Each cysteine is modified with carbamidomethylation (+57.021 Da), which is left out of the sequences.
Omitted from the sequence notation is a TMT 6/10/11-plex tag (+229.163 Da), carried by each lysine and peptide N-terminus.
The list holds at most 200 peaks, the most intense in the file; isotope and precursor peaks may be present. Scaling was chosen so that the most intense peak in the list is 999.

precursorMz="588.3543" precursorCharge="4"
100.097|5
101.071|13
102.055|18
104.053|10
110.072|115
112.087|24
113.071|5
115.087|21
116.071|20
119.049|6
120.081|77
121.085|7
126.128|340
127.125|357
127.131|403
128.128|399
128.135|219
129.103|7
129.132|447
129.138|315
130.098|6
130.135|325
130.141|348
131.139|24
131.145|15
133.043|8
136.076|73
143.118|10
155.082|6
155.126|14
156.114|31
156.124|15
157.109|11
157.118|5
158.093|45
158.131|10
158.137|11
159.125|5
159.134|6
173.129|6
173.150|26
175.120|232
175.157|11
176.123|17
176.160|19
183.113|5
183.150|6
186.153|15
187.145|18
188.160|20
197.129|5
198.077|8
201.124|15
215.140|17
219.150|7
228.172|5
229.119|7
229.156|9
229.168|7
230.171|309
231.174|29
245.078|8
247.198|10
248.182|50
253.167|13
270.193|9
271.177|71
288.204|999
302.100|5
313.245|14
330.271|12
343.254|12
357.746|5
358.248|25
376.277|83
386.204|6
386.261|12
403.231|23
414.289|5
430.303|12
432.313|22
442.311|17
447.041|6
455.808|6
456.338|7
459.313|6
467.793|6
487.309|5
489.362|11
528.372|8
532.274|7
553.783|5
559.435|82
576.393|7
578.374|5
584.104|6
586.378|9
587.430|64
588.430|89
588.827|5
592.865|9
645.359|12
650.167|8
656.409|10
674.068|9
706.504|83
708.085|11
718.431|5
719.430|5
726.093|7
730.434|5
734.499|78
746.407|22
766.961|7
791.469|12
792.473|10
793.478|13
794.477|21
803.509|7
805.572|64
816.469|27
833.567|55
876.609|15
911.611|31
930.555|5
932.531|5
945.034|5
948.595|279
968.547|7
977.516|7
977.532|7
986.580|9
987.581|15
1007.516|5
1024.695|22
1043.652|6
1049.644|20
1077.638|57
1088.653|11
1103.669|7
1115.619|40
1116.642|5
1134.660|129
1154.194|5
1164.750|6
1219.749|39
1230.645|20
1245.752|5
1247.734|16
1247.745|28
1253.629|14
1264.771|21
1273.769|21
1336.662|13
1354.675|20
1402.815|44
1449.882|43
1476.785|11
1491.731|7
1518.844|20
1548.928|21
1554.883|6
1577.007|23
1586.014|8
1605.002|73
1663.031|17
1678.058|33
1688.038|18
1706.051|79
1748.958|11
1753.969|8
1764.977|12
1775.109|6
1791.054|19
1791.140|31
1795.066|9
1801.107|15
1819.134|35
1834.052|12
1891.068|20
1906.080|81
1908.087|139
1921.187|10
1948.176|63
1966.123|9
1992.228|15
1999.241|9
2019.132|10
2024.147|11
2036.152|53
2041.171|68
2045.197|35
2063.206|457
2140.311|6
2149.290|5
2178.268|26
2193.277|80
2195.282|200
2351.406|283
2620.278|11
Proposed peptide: KFVDEGIKTLEDLR (near certain)
Calculated monoisotopic mass: 2349.3876 Da | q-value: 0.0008 | From protein: DNA polymerase beta (POLB, P06746) | Protein's organism: Homo sapiens
Peak annotations:
288.204	y2
2063.206	b12
129.132	tag reporter
127.131	tag reporter
128.128	tag reporter
127.125	tag reporter
130.141	tag reporter
126.128	tag reporter
130.135	tag reporter
129.138	tag reporter
230.171	intact tag
948.595	b4
175.120	y1
128.135	tag reporter
1134.660	b6
706.504	a2
559.435	a1
1706.051	b9
734.499	b2
120.081	imm(F)
1605.002	b8
271.177	y2-NH3
805.572	a3
1948.176	b11
1077.638	b5
833.567	b3
158.093	y1-NH3
1402.815	y10
1219.749	a7
2045.197	b12-H2O
1819.134	b10
1678.058	a9
1791.140	a10
231.174	intact tag iso1
1247.745	b7
131.139	tag reporter
112.087	imm(R-NH3)
403.231	y3
1577.007	a8
746.407	y6
1273.769	y9
1049.644	a5
102.055	imm(E)
187.145	internal TL-CO
1688.038	b9-H2O
215.140	internal TL
176.123	y1 iso1
131.145	tag reporter
201.124	internal DL-CO
645.359	y5
157.109	y1-H2O
1088.653	b13++
270.193	y2-H2O
245.078	internal DE
528.372	internal GIK
532.274	y4
1103.669	y7
229.119	internal DL
121.085	imm(F) iso1
386.204	y3-NH3
584.104	prec-NH3++++
459.313	internal KT
302.100	internal DEG
1116.642	b6-H2O
197.129	internal TL-H2O

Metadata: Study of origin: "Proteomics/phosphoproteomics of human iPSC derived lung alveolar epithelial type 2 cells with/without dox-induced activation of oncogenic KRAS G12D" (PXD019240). The specimen is from Homo sapiens. Conditions of this sample: strain: iPSC line with NKX2-1 GFP and SFTPC tdTomato reporters; material: iPSC-derived alveolar epithelial type 2 cells; genotype: doxycycline-inducible KRAS G12D in AAVS1; extract: whole proteome; tmt mix: doxycycline vs vehicle. Digested with trypsin. MS used: Q Exactive HF-X. Fragments with a clear isotope pattern were recalculated as singly charged ions.